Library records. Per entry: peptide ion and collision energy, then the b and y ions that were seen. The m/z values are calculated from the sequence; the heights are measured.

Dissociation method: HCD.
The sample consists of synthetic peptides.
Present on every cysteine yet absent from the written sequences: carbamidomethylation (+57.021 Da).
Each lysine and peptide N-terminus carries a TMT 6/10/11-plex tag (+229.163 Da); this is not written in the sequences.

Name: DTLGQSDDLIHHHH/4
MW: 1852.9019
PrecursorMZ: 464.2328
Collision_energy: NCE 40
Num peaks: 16
156.077 73 y1
284.130 4 y4²⁺
293.136 15 y2
340.672 3 y5²⁺
345.197 58 b1
397.214 3 y6²⁺
430.195 12 y3
446.245 100 b2
454.728 3 y7²⁺
512.241 2 y8²⁺
555.757 3 y9²⁺
559.329 17 b3
567.253 10 y4
616.350 12 b4
680.338 3 y5
793.422 1 y6

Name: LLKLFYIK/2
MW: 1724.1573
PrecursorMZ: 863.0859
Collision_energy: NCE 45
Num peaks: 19
343.254 100 b1
376.276 58 y1
456.338 57 b2
463.844 9 b4²⁺
489.360 26 y2
537.378 7 b5²⁺
618.910 2 b6²⁺
635.420 2 y6²⁺
652.423 23 y3
691.962 1 y7²⁺
799.492 18 y4
813.596 87 b3
912.576 13 y5
926.680 38 b4
1073.749 24 b5
1236.812 11 b6
1269.833 4 y6
1349.896 2 b7
1382.918 2 y7

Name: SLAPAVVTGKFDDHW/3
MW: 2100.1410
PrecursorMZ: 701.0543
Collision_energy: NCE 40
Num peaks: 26
205.097 2 y1
317.202 23 b1
342.156 13 y2
430.286 38 b2
457.183 5 y3
501.323 100 b3
567.282 1 y7²⁺
572.210 2 y4
598.376 7 b4
617.806 2 y8²⁺
667.341 2 y9²⁺
669.413 83 b5
691.942 4 b10²⁺
719.278 2 y5
765.476 1 b11²⁺
768.482 38 b6
800.920 1 y12²⁺
822.990 6 b12²⁺
867.550 7 b7
880.503 14 b13²⁺
968.598 2 b8
1025.619 1 b9
1076.536 1 y6
1133.558 5 y7
1234.605 9 y8
1333.674 3 y9